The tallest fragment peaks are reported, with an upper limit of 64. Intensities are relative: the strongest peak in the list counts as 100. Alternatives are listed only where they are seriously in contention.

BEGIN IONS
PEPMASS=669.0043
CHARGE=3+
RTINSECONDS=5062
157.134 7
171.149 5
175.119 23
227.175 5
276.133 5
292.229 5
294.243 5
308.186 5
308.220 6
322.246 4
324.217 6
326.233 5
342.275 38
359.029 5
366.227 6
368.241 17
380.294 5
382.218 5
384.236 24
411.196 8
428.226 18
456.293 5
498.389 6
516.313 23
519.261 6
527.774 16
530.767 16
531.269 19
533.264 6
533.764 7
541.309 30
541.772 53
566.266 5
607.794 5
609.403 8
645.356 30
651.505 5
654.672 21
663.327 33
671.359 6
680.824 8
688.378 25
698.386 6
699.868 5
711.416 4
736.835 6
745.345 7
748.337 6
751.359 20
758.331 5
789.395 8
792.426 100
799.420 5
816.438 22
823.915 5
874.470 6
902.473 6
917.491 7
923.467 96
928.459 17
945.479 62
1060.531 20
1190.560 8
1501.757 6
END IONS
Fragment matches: 175.119 y1; 276.133 int. FQ; 411.196 b3-NH3; 428.226 b3; 516.313 y4; 530.767 y8(2+); 531.269 y8(2+) iso1; 533.264 b8-NH3(2+); 533.764 b8-NH3(2+) iso1; 541.309 b4; 541.772 b8(2+); 645.356 y5; 663.327 prec-NH3(3+); 671.359 b5-NH3; 680.824 b10(2+); 688.378 b5; 736.835 b11-NH3(2+); 745.345 b11(2+); 789.395 y12(2+); 792.426 y6; 799.420 b6-NH3; 816.438 b6; 917.491 a7; 923.467 y7; 928.459 b7-NH3; 945.479 b7; 1060.531 y8
Peptide candidates:
* [Carbamyl]-RLDLFQEHMFEVLER	very high
Modifications: carbamylation on the N-terminus; Calculated monoisotopic mass: 2003.9887 Da; Error: +1.2 ppm; Backbone bonds with an ion: 10 of 14; Precursor neutral mass: 2003.991 Da

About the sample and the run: The sample was sourced from Homo sapiens. Sample conditions: strain: U2OS; treatment: hydroxyurea; time: 2 h; extract: His10-SUMO-2 conjugate purification (denaturing). The protease here was trypsin. The fragmentation method was HCD.